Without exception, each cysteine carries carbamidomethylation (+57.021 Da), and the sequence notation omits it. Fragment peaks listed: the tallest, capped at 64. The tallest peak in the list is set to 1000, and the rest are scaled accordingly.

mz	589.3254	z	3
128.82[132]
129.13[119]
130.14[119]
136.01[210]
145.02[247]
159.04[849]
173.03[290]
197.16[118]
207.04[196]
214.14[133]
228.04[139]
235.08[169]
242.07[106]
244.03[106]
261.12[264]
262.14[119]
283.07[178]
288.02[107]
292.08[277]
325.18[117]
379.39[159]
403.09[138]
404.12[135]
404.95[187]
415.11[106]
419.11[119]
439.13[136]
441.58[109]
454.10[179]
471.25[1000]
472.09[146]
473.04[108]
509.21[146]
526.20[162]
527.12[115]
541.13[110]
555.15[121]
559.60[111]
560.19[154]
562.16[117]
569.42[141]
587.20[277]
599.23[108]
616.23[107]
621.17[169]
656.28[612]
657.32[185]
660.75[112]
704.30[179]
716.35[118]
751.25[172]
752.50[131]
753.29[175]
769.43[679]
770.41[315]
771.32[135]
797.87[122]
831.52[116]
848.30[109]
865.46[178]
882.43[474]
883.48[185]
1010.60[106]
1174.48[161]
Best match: ATWSFYQILGKPINK
P(correct): 99%
Competing matches: -
PTMs: none
Chemical formula: C85H128N20O21
Monoisotopic mass: 1764.9563 Da
Precursor error: -1.1 ppm
Matched intensity: 52%
Protein match: Glycosyltransferase, MGT family (Tery_2111, Q113H7)
Location: 165-179
Protein's organism: Trichodesmium erythraeum
Measured neutral mass: 1764.954 Da
Residues whose order the peaks leave open: A1-T2, F5-Y6, P12-I13, N14-K15
Fragment assignments: Imm-Y 136.01 | a2 145.02 | Imm-W 159.04 | b2 173.03 | y2-NH3 244.03 | y2 261.12 | y4 471.25 | y4 isotope 472.09 | y5 599.23 | y6 656.28 | y6 isotope 657.32 | y11++ 660.75 | y12++ 704.30 | b13++ 753.29 | y7 769.43 | y7 isotope 770.41 | y13++ 797.87 | y8-NH3 865.46 | y8 882.43 | y8 isotope 883.48 | y9 1010.60

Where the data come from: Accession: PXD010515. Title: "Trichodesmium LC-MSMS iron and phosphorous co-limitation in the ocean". Organism of origin: Trichodesmium erythraeum IMS101. The sample: strain: IMS101. The peptides come from proteins digested with trypsin. Data acquired on Orbitrap Fusion. Fragment m/z values are accurate only to about 0.5.